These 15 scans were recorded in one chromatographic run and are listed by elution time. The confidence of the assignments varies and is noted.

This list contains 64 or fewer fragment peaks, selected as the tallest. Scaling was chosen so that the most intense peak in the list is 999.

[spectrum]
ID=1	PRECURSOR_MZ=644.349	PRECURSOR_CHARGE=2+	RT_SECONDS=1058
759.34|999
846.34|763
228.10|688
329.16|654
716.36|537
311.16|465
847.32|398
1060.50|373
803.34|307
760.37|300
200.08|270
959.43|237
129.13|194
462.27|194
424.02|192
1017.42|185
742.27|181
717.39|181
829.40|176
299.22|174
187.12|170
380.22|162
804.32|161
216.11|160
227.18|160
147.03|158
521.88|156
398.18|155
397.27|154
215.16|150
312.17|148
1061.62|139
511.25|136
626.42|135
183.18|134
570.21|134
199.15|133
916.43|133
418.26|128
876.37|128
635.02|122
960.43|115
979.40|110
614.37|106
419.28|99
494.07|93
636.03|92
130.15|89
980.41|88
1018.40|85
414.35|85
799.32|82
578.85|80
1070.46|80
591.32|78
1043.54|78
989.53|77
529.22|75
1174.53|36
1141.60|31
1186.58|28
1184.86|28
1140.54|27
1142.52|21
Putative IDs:
- LNTLSPAEGSK(+43.01)K | fairly confident, 90%
Explained peaks: 129.13 (y1-18) | 147.03 (y1) | 200.08 (a2) | 228.10 (b2) | 311.16 (b3-18) | 329.16 (b3) | 380.22 (y7(2+)) | 462.27 (y4) | 511.25 (b5-18) | 529.22 (b5) | 591.32 (y5) | 626.42 (b6) | 759.34 (y7) | 760.37 (y7 13C) | 829.40 (y8-17) | 846.34 (y8) | 847.32 (y8 13C) | 959.43 (y9) | 960.43 (y9 13C) | 1043.54 (y10-17) | 1060.50 (y10) | 1061.62 (y10 13C) | 1141.60 (b11) | 1142.52 (b11 13C) | 1174.53 (y11)

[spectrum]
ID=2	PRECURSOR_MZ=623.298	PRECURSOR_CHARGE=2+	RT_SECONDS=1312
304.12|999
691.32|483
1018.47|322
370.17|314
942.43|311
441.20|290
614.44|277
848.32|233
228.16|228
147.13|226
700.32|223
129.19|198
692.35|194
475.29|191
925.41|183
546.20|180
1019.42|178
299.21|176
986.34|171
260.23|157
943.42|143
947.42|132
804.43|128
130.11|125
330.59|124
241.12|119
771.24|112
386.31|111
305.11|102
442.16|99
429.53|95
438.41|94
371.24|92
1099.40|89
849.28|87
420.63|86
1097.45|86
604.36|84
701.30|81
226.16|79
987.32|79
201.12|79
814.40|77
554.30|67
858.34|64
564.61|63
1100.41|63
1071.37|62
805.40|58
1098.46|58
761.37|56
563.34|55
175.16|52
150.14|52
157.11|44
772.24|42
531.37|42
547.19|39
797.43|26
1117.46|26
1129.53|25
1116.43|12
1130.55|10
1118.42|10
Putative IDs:
- (+43.01)-MEQNPQSQLK | fairly confident, 85%
Explained peaks: 129.19 (y1-18) | 147.13 (y1) | 175.16 (b1) | 260.23 (y2) | 304.12 (b2) | 370.17 (y3-18) | 475.29 (y4) | 546.20 (b4) | 547.19 (b4 13C) | 614.44 (p-18(2+)) | 700.32 (y6) | 701.30 (y6 13C) | 771.24 (b6) | 772.24 (b6 13C) | 797.43 (y7-17) | 814.40 (y7) | 858.34 (b7) | 942.43 (y8) | 943.42 (y8 13C) | 986.34 (b8) | 987.32 (b8 13C) | 1099.40 (b9) | 1100.41 (b9 13C)

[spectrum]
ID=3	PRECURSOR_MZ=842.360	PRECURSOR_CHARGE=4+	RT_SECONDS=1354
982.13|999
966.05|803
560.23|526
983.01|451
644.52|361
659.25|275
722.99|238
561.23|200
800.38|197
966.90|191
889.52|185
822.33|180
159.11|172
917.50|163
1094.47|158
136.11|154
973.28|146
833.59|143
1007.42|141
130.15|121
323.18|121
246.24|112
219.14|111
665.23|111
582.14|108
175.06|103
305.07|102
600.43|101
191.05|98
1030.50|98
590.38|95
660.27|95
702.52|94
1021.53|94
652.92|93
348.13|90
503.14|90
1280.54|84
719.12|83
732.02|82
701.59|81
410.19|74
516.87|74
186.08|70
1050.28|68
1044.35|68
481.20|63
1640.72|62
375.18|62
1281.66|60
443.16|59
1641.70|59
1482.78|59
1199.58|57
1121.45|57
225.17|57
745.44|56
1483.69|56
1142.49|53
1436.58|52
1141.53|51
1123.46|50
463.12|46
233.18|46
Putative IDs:
- M(+15.99)AEENKWTDN(+0.98)AEPTEDSSDYHVTTSQHAR | tentative, 60%
- M(+15.99)AEENKWTDNAEPTEDSSDYHVTTSQHAR via the M+1 peak | doubtful, 15%
- M(+15.99)AEEN(+0.98)KWTDNAEPTEDSSDYHVTTSQHAR | doubtful, 10%
Explained peaks (best match): 136.11 (immonium Y) | 159.11 (immonium W) | 175.06 (y1) | 191.05 (a2) | 219.14 (b2) | 246.24 (y2) | 348.13 (b3) | 600.43 (y10(2+)) | 644.52 (y17(3+)) | 701.59 (y12(2+)) | 719.12 (b12(2+) or b6) | 800.38 (y7) | 917.50 (y16(2+)) | 966.05 (y17(2+)) | 1007.42 (y26(3+)) | 1021.53 (y18-18(2+)) | 1030.50 (y18(2+)) | 1050.28 (y27(3+)) | 1121.45 (b9) | 1123.46 (y20(2+)) | 1199.58 (y10) | 1436.58 (b12)

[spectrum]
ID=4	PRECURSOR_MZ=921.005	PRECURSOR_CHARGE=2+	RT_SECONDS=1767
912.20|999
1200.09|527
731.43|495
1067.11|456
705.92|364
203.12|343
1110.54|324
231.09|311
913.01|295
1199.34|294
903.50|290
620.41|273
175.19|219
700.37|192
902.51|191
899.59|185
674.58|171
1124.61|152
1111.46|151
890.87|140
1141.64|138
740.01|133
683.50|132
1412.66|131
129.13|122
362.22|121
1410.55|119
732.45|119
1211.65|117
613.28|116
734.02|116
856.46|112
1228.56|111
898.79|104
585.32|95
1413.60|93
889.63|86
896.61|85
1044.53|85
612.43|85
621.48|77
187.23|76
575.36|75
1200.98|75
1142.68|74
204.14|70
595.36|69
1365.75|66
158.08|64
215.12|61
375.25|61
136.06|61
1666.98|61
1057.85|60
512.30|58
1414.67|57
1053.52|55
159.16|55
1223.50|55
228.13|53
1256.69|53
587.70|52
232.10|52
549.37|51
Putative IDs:
- VFQTHSPVVDSISVK(+42.01)R | leaning, 80%
Explained peaks: 158.08 (y1-17) | 175.19 (y1) | 375.25 (b3) | 585.32 (a5) | 595.36 (b5-18) | 613.28 (b5) | 674.58 (y12-18(2+)) | 683.50 (y12(2+)) | 700.37 (b6) | 731.43 (y6) | 732.45 (y6 13C) | 734.02 (y13(2+)) | 912.20 (p-18(2+)) | 1044.53 (y9) | 1110.54 (b10) | 1111.46 (b10 13C) | 1124.61 (y10-17) | 1141.64 (y10) | 1142.68 (y10 13C) | 1211.65 (y11-17) | 1228.56 (y11) | 1365.75 (y12) | 1666.98 (b15)

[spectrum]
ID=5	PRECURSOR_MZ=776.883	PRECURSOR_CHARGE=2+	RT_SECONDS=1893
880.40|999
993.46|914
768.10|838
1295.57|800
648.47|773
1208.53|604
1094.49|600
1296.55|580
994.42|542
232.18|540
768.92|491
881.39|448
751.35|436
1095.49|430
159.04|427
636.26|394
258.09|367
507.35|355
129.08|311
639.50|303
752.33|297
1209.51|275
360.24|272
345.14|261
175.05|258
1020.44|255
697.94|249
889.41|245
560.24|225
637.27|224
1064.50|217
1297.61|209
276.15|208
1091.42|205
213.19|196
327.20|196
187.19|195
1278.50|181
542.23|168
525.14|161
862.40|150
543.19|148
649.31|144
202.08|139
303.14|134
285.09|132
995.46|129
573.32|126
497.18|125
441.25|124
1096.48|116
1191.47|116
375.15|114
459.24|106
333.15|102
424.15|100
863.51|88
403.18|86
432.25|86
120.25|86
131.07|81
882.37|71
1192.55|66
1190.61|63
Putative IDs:
- TGVSNTLEN(+0.98)EFKGR | confident, 98%
Explained peaks: 131.07 (a2) | 159.04 (b2) | 175.05 (y1) | 232.18 (y2) | 258.09 (b3) | 327.20 (b4-18) | 345.14 (b4) | 360.24 (y3) | 441.25 (b5-18) | 459.24 (b5) | 497.18 (y8(2+)) | 507.35 (y4) | 542.23 (b6-18) | 560.24 (b6) | 636.26 (y5) | 648.47 (y11(2+)) | 697.94 (y12(2+)) | 751.35 (y6) | 768.10 (p-18(2+)) | 862.40 (y7-18) | 863.51 (y7-18 13C) | 880.40 (y7) | 881.39 (y7 13C) | 889.41 (a9) | 993.46 (y8) | 994.42 (y8 13C) | 1094.49 (y9) | 1095.49 (y9 13C) | 1190.61 (y10-18) | 1208.53 (y10) | 1209.51 (y10 13C) | 1295.57 (y11) | 1296.55 (y11 13C)

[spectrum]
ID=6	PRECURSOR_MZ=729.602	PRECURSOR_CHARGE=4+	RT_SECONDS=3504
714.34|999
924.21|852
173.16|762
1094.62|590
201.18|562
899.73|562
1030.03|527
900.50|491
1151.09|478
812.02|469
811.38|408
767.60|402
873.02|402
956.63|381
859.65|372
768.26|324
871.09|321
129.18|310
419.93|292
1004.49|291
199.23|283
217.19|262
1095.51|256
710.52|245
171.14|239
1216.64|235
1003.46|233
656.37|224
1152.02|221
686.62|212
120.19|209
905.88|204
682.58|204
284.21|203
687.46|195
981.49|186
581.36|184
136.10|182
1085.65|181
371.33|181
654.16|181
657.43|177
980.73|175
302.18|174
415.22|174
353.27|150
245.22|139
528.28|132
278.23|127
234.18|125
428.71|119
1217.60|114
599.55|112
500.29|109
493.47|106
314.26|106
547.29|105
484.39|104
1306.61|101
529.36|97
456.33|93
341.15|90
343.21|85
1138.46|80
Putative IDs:
- SIIGLMIESNIHEGN(+0.98)QSSEQPRSEMK | tentative, 50%
- SIIGLMIESNIHEGNQ(+0.98)SSEQPRSEMK | doubtful, 30%
- SIIGLMIESN(+0.98)IHEGNQSSEQPRSEMK | doubtful, 5%
- SIIGLMIESNIHEGNQSSEQPR(+0.98)SEMK | doubtful, 5%
Explained peaks (best match): 129.18 (y1-18) | 173.16 (a2) | 201.18 (b2) | 278.23 (y2) | 314.26 (b3) | 343.21 (a4) | 353.27 (b4-18) | 371.33 (b4) | 456.33 (a5) | 484.39 (b5) | 710.52 (b7-18 or b13-18(2+)) | 811.38 (y21(3+)) | 873.02 (y15(2+)) | 905.88 (y24(3+)) | 924.21 (b25(3+)) | 956.63 (b18(2+)) | 1004.49 (y8) | 1030.03 (y18(2+)) | 1094.62 (y19(2+)) | 1151.09 (y20(2+)) | 1216.64 (y21(2+)) | 1306.61 (y11)

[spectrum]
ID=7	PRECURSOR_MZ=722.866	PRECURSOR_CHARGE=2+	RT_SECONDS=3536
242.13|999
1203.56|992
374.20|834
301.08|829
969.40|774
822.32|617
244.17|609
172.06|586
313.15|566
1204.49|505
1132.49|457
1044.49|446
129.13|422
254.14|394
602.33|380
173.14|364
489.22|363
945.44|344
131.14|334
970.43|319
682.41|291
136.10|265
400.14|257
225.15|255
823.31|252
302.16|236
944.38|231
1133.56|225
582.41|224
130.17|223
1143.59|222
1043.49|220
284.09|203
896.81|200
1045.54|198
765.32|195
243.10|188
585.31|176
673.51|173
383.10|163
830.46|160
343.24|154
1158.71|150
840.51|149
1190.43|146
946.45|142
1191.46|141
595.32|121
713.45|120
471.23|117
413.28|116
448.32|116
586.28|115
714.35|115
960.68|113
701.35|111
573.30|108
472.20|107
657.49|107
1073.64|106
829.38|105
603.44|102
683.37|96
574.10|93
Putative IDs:
- LQAYFGYLN(+0.98)QAR | fairly confident, 95%
Explained peaks: 136.10 (immonium Y) | 225.15 (b2-17) | 242.13 (b2) | 313.15 (b3) | 374.20 (y3) | 383.10 (y6(2+)) | 448.32 (a4) | 471.23 (y4-18) | 489.22 (y4) | 585.31 (y5-17) | 595.32 (a5) | 602.33 (y5) | 603.44 (y5 13C) | 765.32 (y6) | 822.32 (y7) | 823.31 (y7 13C) | 969.40 (y8) | 970.43 (y8 13C) | 1043.49 (a9) | 1132.49 (y9) | 1133.56 (y9 13C) | 1203.56 (y10) | 1204.49 (y10 13C)

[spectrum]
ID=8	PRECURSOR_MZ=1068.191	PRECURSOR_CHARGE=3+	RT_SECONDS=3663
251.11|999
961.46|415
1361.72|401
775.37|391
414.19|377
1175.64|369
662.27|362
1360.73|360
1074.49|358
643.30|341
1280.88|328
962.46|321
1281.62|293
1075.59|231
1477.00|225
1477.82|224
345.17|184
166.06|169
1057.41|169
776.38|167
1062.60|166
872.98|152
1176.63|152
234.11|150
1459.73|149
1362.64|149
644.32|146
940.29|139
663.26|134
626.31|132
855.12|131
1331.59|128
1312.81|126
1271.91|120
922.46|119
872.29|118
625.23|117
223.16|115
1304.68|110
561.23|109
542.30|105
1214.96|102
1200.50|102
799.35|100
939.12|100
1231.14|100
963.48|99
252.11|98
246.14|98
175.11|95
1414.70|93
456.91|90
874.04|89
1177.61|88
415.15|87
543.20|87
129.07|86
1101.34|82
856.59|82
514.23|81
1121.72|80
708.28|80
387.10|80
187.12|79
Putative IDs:
- LHYQTPN(+0.98)KSEQEGTEVGQTLWLTTDVAR | leaning, 80%
- LHYQTPNKSEQ(+0.98)EGTEVGQTLWLTTDVAR | doubtful, 10%
Explained peaks (best match): 175.11 (y1) | 223.16 (a2) | 246.14 (y2) | 251.11 (b2) | 345.17 (y3) | 414.19 (b3) | 415.15 (b3 13C) | 514.23 (a4) | 542.30 (b4) | 561.23 (y5) | 625.23 (b5-18) | 626.31 (b5-17) | 643.30 (b5) | 662.27 (y6) | 663.26 (y6 13C) | 775.37 (y7) | 776.38 (y7 13C) | 799.35 (b14-17(2+) or b14-18(2+)) | 872.29 (b15(2+)) | 961.46 (y8) | 962.46 (y8 13C) | 1074.49 (y9) | 1075.59 (y9 13C) | 1121.72 (b20(2+)) | 1175.64 (y10) | 1176.63 (y10 13C) | 1214.96 (b21(2+)) | 1280.88 (y23(2+)) | 1312.81 (b23-18(2+)) | 1331.59 (y24(2+)) | 1360.73 (y12) | 1459.73 (y13) | 1477.00 (y26(2+))

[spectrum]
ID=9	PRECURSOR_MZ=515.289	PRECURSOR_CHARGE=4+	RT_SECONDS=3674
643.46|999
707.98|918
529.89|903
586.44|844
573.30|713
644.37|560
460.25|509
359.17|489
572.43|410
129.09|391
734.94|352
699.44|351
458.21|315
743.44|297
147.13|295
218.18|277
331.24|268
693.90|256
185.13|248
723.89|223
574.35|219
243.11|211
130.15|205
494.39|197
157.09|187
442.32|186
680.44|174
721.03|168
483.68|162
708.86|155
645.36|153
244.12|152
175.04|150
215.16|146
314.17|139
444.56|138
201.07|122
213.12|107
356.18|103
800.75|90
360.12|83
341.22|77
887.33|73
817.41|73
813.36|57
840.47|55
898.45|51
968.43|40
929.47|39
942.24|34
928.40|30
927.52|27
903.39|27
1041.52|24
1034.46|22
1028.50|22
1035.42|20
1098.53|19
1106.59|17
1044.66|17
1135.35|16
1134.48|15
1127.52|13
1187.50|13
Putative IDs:
- RSDVPYK(+42.01)VAINEAIELAK | doubtful, 35%
Explained peaks: 129.09 (a1 or y1-18) | 147.13 (y1) | 201.07 (y2-17) | 218.18 (y2) | 314.17 (y3-17) | 331.24 (y3) | 341.22 (b3-18) | 359.17 (b3) | 360.12 (b3 13C) | 444.56 (y8(2+) or b7(2+)) | 458.21 (b4) | 460.25 (y4) | 494.39 (b8(2+)) | 529.89 (b9(2+)) | 573.30 (y5) | 574.35 (y5 13C) | 586.44 (b10(2+)) | 643.46 (b11(2+)) | 644.37 (y6) | 645.36 (y6 13C) | 707.98 (b12(2+)) | 743.44 (b13(2+) or y13-18(2+)) | 800.75 (y14(2+)) | 887.33 (y8) | 1041.52 (b9-17)

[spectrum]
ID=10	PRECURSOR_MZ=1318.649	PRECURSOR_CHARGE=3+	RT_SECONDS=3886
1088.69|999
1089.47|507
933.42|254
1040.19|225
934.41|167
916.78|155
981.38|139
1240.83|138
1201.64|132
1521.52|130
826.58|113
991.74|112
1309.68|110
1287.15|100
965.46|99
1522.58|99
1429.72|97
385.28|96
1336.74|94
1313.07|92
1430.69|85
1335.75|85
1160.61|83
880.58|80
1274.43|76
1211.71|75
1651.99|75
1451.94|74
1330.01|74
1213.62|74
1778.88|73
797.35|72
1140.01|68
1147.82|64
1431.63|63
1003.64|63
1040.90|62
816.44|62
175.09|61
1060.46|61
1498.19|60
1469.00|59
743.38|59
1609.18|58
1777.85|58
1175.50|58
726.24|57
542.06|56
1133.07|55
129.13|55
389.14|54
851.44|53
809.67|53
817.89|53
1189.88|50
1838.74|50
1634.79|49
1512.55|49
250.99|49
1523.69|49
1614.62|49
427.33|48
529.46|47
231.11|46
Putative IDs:
- YTAGTPYKVPPTQSNTAPPPYSPSPNPYQTAMYPIR via the M+1 peak | fairly confident, 85%
Explained peaks: 175.09 (y1) | 385.28 (y3) | 817.89 (y14(2+)) | 851.44 (y7) | 981.38 (b9) | 991.74 (y17(2+)) | 1040.19 (y18(2+)) | 1060.46 (b10-18) | 1088.69 (y19(2+)) | 1175.50 (b11) | 1335.75 (y11-18) | 1336.74 (y11-17) | 1634.79 (y14) | 1777.85 (b17) | 1778.88 (b17 13C)

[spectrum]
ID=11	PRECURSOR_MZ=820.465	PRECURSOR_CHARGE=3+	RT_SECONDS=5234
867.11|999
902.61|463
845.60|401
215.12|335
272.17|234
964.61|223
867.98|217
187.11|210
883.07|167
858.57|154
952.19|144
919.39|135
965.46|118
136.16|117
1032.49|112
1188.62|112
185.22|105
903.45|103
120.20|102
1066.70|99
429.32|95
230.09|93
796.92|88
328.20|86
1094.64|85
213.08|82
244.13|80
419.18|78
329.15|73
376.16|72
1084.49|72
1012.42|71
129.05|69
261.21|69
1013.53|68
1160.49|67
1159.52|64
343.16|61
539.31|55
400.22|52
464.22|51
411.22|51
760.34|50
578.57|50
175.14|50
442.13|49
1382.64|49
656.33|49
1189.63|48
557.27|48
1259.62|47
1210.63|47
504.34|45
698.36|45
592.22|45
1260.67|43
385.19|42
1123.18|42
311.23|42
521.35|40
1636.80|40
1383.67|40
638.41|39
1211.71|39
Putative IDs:
- TLLTQVAPPGVTAHVVDVAK(+43.01)MIR | leaning, 80%
Explained peaks: 175.14 (y1) | 187.11 (a2) | 215.12 (b2) | 328.20 (b3) | 411.22 (b4-18) | 419.18 (y3) | 429.32 (b4) | 557.27 (b5) | 578.57 (y16(3+)) | 638.41 (b6-18) | 656.33 (b6) | 760.34 (y6) | 867.11 (y16(2+)) | 902.61 (y17(2+)) | 952.19 (y18(2+)) | 1066.70 (y20(2+)) | 1123.18 (y21(2+)) | 1210.63 (y10) | 1211.71 (y10 13C) | 1382.64 (y12) | 1383.67 (y12 13C)

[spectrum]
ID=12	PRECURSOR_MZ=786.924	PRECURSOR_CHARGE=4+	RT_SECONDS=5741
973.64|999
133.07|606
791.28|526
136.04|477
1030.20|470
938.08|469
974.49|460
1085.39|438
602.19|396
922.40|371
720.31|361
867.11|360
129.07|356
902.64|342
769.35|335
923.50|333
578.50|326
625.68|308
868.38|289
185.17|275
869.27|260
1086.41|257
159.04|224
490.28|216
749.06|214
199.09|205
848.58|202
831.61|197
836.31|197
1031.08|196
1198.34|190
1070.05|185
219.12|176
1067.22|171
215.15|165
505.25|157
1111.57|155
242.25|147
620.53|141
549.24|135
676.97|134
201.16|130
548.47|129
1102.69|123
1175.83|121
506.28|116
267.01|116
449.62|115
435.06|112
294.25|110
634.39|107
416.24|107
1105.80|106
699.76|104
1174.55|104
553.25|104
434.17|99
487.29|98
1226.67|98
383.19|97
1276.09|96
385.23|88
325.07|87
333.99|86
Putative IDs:
- KAVELDLVPGRSPISVAAAAIYMASQASAEK via the M+1 peak | fairly confident, 90%
Explained peaks: 129.07 (y1-18) | 136.04 (immonium Y) | 385.23 (b7(2+)) | 434.17 (y4) | 505.25 (y5) | 578.50 (b17(3+)) | 602.19 (b18(3+)) | 625.68 (b19(3+)) | 720.31 (y7) | 769.35 (b7) | 791.28 (y8) | 831.61 (b16(2+)) | 867.11 (b17(2+)) | 868.38 (b8) | 902.64 (b18(2+)) | 922.40 (y9) | 938.08 (b19(2+)) | 973.64 (b20(2+)) | 1030.20 (b21(2+)) | 1085.39 (y10) | 1086.41 (y10 13C) | 1102.69 (b22-18(2+)) | 1111.57 (b22(2+))

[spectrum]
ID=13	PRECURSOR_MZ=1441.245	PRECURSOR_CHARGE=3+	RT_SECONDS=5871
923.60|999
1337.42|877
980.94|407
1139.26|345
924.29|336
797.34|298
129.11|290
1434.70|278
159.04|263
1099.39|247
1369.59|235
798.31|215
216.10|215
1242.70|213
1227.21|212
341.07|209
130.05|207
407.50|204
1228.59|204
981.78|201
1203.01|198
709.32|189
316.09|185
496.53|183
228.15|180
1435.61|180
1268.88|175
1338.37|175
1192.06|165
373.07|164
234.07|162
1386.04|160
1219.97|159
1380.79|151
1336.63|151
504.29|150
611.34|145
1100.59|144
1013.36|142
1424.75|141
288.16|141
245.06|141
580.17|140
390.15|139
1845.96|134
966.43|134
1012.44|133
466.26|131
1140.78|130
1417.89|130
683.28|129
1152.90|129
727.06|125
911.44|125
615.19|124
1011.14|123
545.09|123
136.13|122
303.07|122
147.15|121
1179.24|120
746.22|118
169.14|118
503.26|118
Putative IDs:
- WEGGDSNSDDYDLESDMSNGWDPNEMFKFNEENYGVK via the M+1 peak | leaning, 80%
- WEGGDSNSDDYDLESDMSN(+0.98)GWDPNEMFKFNEENYGVK | doubtful, 5%
Explained peaks (best match): 129.11 (y1-18) | 136.13 (immonium Y) | 147.15 (y1) | 159.04 (immonium W) | 228.15 (y2-18) | 288.16 (a2) | 303.07 (y3) | 316.09 (b2) | 373.07 (b3) | 466.26 (y4) | 545.09 (b5) | 580.17 (y5) | 709.32 (y6) | 746.22 (b7) | 923.60 (y15(2+)) | 980.94 (y16(2+)) | 1099.39 (y9) | 1100.59 (y9 13C) | 1203.01 (y20(2+)) | 1268.88 (y21(2+)) | 1369.59 (y23(2+)) | 1845.96 (y15)

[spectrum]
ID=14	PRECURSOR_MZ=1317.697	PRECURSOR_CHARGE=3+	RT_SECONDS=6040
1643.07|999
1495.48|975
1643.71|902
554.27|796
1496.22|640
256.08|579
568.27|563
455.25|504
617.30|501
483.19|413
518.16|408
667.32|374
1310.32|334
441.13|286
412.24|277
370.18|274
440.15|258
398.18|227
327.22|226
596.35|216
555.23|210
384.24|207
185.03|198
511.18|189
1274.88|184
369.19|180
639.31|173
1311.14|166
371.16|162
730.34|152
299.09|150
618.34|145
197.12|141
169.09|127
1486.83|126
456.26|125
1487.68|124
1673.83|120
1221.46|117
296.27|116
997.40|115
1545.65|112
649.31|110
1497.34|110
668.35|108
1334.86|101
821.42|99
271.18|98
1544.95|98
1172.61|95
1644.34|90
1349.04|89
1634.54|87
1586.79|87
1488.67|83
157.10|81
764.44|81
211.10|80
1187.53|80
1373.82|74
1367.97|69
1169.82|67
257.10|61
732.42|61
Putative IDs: not identified

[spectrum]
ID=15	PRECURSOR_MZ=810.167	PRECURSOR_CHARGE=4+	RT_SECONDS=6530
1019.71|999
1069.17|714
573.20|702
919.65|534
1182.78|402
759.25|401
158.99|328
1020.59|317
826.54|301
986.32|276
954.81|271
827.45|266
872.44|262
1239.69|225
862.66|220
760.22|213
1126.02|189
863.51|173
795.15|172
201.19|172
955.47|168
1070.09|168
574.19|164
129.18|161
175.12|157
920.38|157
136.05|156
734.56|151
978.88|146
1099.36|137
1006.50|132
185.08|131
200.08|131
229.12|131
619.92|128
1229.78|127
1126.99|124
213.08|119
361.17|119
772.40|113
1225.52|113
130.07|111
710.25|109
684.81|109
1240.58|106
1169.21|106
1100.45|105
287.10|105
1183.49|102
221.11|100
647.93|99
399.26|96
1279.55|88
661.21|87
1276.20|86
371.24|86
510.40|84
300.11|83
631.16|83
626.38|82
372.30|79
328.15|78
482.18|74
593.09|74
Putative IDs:
- LENLRDRLIDQGDDAIAEVLNLWPDADR via the M+2 peak | confident, 98%
Explained peaks: 158.99 (immonium W) | 175.12 (y1) | 287.10 (y5(2+)) | 361.17 (y3) | 371.24 (b6(2+)) | 573.20 (y5) | 574.19 (y5 13C) | 619.92 (b10(2+)) | 626.38 (b5) | 759.25 (y6) | 760.22 (y6 13C) | 826.54 (b22(3+)) | 872.44 (y7) | 919.65 (b16(2+)) | 955.47 (b17(2+)) | 986.32 (y8) | 1019.71 (b18(2+)) | 1069.17 (b19(2+)) | 1099.36 (y9) | 1100.45 (y9 13C) | 1126.02 (b20(2+)) | 1182.78 (b21(2+))

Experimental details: Digestion of the proteins employed trypsin. Instrument = Orbitrap Fusion; fragmentation = HCD. Low-resolution MS/MS; allow 0.5 m/z on fragment masses.